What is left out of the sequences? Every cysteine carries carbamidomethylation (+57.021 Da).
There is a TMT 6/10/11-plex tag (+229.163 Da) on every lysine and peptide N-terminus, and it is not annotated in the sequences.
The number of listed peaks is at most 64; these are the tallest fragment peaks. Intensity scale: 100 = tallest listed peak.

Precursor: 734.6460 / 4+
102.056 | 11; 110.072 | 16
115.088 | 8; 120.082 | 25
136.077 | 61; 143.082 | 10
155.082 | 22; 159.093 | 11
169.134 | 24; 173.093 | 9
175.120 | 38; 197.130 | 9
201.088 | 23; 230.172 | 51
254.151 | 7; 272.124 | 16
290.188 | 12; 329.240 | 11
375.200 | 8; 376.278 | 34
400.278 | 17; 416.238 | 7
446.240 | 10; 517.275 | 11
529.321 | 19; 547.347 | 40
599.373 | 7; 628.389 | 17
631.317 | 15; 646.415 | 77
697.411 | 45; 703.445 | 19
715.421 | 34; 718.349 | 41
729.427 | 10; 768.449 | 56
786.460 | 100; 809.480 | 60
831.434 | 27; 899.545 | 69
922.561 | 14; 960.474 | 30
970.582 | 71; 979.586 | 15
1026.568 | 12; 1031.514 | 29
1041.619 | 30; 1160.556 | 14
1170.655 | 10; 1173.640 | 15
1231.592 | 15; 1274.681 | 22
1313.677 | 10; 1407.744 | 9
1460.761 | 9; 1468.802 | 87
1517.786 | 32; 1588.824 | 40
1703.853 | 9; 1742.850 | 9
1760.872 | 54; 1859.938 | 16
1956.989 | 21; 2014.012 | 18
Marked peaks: y1 = 376.278; y4 = 703.445; y7 = 1026.568; y8 = 1173.640; y9 = 1274.681; y10 = 1460.761; y11 = 1517.786; y12 = 1588.824; y13 = 1703.853; y14 = 1760.872; y15 = 1859.938; y16 = 1956.989; y17 = 2014.012; b1 = 329.240; b2 = 400.278; b3 = 547.347; b4 = 646.415; b5 = 809.480; b6 = 922.561; b7 = 979.586; y14-H2O = 1742.850; int(GPV) = 254.151; int(VGD) = 272.124; imm. H = 110.072; imm. F = 120.082; imm. Y = 136.077; imm. W = 159.093; intact tag = 230.172
First choice: VAFVYIGPVGDAGWTFAHDNGRK, probability 99%
Modifications: only the fixed ones
Formula: C131[13C]8H205N33[15N]2O35
Precursor error: +0.1 ppm
Share of listed intensity explained: 44%
Bonds covered: 18 of 22
Protein match: ABC-type transporter, periplasmic component (H16_A0935, Q0KD40)
Location: 52-74
Organism: Cupriavidus necator
Neutral mass: 2934.555 Da
Residues whose order the peaks leave open: A17-D19, N20-R22

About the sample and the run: This sample is of Cupriavidus necator H16 origin. Experimental condition: strain: H16; material: cells. Digestion protease: trypsin. MS/MS acquired on Q Exactive. Fragment peaks have been charge-reduced to 1+ wherever their charge could be determined.